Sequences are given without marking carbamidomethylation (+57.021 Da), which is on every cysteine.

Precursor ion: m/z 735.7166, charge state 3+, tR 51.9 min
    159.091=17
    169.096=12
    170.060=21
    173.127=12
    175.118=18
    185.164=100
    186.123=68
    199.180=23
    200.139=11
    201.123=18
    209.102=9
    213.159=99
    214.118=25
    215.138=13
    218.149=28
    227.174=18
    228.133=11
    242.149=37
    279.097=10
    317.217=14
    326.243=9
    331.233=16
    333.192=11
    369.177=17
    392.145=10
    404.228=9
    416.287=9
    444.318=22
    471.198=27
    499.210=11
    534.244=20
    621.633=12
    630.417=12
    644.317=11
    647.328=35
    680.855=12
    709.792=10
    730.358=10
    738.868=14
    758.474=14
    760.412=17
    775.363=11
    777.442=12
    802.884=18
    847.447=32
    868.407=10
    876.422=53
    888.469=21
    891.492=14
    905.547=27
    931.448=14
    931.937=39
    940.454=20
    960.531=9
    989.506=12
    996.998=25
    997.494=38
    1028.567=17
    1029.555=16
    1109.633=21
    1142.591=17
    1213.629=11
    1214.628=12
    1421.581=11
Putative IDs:
  VLIQFEDFANHNAFDLLAK: almost certain
Modified residues: none
Cleavages seen: 12 of 18
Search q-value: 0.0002
Precursor neutral mass: 2204.128 Da
Residues the ladder does not order: V1-L2, E6-D7, N10-H11, A13-D15, A18-K19
Peak identities:
    159.091=17 <n/a>
    169.096=12 <n/a>
    170.060=21 <n/a>
    173.127=12 <n/a>
    175.118=18 <n/a>
    185.164=100 <a2>
    186.123=68 <n/a>
    199.180=23 <LI-CO internal>
    200.139=11 <y2-H2O>
    201.123=18 <y2-NH3>
    209.102=9 <n/a>
    213.159=99 <b2>
    214.118=25 <n/a>
    215.138=13 <n/a>
    218.149=28 <y2>
    227.174=18 <LI internal>
    228.133=11 <n/a>
    242.149=37 <IQ internal>
    279.097=10 <n/a>
    317.217=14 <n/a>
    326.243=9 <b3>
    331.233=16 <y3>
    333.192=11 <n/a>
    369.177=17 <n/a>
    392.145=10 <FED internal>
    404.228=9 <n/a>
    416.287=9 <n/a>
    444.318=22 <y4>
    471.198=27 <n/a>
    499.210=11 <n/a>
    534.244=20 <n/a>
    621.633=12 <n/a>
    630.417=12 <n/a>
    644.317=11 <n/a>
    647.328=35 <n/a>
    680.855=12 <y12^2>
    709.792=10 <n/a>
    730.358=10 <n/a>
    738.868=14 <n/a>
    758.474=14 <n/a>
    760.412=17 <n/a>
    775.363=11 <n/a>
    777.442=12 <y7>
    802.884=18 <y14^2>
    847.447=32 <n/a>
    868.407=10 <n/a>
    876.422=53 <y15^2>
    888.469=21 <n/a>
    891.492=14 <y8>
    905.547=27 <n/a>
    931.448=14 <y16-H2O^2>
    931.937=39 <y16-NH3^2>
    940.454=20 <y16^2>
    960.531=9 <n/a>
    989.506=12 <n/a>
    996.998=25 <y17^2>
    997.494=38 <y17^2 iso1>
    1028.567=17 <n/a>
    1029.555=16 <n/a>
    1109.633=21 <n/a>
    1142.591=17 <y10>
    1213.629=11 <y11>
    1214.628=12 <y11 iso1>
    1421.581=11 <n/a>

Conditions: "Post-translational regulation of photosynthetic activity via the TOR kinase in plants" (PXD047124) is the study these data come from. Sample species: Nicotiana benthamiana. Conditions of this sample: material: leaf; treatment: biotin labelling; time: 30 min; extract: streptavidin enrichment of biotinylated proteins. Digested with trypsin. Acquisition details: instrument Q Exactive, fragmentation HCD.